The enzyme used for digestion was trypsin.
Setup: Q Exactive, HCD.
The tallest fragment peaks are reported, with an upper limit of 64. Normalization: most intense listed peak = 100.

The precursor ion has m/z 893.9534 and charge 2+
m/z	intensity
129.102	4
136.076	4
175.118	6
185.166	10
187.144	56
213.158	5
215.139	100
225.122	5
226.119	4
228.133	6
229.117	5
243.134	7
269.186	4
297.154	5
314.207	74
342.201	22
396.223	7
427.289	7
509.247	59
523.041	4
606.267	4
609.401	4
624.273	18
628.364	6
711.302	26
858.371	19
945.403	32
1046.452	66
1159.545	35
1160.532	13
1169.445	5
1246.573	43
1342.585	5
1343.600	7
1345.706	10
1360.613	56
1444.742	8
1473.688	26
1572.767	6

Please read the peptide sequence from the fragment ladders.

Charge 2+ and m/z 893.9534 put the neutral mass of the precursor at 1785.892 Da.

y series from the C-terminal end, starting value H2O + H+ (19.018):
y1 175.118: +156.100 = R
y? 509.247: +334.129 = a gap (residues unknown)
y? 624.273: +115.026 = a mass that would fit D
y? 711.302: +87.029 = S
y? 858.371: +147.069 = F
y? 945.403: +87.032 = S
y? 1046.452: +101.049 = T
y? 1159.545: +113.093 = L/I
y? 1246.573: +87.028 = S
y? 1360.613: +114.040 = N
y? 1473.688: +113.075 = L/I
y? 1572.767: +99.079 = V
Last y ion to MH+: 214.13 = a mass that would fit L/I + T

Here is the b series, read from the N-terminus and starting from a proton (1.007):
b2 215.139: +214.132 = a mass that would fit L/I + T
b3 314.207: +99.068 = V
b4 427.289: +113.082 = L/I
b6 628.364: +201.075 = a mass that would fit N + S

Reading, N- to C-terminus: [214.132]VLNSLTSFS[115.026][334.129]R (unresolved stretches are given as masses). L = Leu or Ile.

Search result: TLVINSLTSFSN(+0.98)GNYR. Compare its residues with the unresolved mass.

214.132 = TL (calculated 214.132)
115.026 = N(+0.98) (calculated 115.027)
334.129 = GNY (calculated 334.128)
Peptide mass: 1785.890 Da (calculated).

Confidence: 99%
Fragment annotation:
imm. Y	136.076
y1	175.118
LV-CO internal	185.166
a2	187.144
LV internal	213.158
b2	215.139
IN internal	228.133
b3	314.207
b4	427.289
y4	509.247
y5	624.273
b6	628.364
y6	711.302
y7	858.371
y8	945.403
y9	1046.452
y10	1159.545
y11	1246.573
y12-H2O	1342.585
y12	1360.613
y13	1473.688
y14	1572.767